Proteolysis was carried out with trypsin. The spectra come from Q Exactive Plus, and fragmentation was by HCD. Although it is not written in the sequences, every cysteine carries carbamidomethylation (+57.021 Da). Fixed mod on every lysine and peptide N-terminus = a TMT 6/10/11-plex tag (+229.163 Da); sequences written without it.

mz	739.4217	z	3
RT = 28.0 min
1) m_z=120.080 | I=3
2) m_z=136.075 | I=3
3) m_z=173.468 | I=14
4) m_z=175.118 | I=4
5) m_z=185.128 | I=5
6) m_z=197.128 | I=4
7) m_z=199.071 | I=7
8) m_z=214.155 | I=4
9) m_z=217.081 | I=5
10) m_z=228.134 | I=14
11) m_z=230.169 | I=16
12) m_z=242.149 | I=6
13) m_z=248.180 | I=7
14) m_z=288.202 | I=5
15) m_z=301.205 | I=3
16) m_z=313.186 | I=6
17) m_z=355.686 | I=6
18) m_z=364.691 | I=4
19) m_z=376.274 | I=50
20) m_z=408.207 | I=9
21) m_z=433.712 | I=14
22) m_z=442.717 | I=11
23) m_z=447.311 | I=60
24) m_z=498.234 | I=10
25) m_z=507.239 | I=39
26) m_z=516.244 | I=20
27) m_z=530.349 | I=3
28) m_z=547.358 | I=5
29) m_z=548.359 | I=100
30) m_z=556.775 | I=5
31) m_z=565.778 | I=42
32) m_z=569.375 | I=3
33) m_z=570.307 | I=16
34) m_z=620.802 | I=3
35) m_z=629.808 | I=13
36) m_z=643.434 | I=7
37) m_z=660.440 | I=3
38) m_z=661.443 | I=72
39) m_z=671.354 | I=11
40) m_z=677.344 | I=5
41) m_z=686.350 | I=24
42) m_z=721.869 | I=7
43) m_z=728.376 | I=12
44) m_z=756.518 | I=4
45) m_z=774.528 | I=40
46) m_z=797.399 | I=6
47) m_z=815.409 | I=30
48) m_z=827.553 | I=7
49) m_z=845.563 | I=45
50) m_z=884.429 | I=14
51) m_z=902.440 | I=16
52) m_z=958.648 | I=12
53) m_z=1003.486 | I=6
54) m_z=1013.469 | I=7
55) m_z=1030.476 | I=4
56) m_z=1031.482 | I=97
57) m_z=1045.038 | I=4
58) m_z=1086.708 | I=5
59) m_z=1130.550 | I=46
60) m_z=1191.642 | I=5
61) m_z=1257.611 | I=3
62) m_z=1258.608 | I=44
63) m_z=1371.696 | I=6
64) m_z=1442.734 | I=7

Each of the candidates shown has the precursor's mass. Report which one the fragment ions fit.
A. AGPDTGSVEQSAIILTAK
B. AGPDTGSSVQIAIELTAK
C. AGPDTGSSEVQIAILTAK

Result: C, AGPDTGSSEVQIAILTAK.

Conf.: secure
Fragment assignments:
376.274 y1
447.311 y2
548.359 y3
661.443 y4
774.528 y5
845.563 y6
958.648 y7
1086.708 y8
301.205 b1
570.307 b4
671.354 b5
728.376 b6
815.409 b7
902.440 b8
1031.482 b9
1130.550 b10
1258.608 b11
1371.696 b12
1442.734 b13
530.349 y3-H2O
643.434 y4-H2O
756.518 y5-H2O
827.553 y6-H2O
797.399 b7-H2O
884.429 b8-H2O
1013.469 b9-H2O
1003.486 a9
185.128 IA internal
199.071 DT-H2O internal
214.155 QI-CO internal
217.081 DT internal
228.134 VQ internal
242.149 QI internal
313.186 QIA internal
230.169 intact tag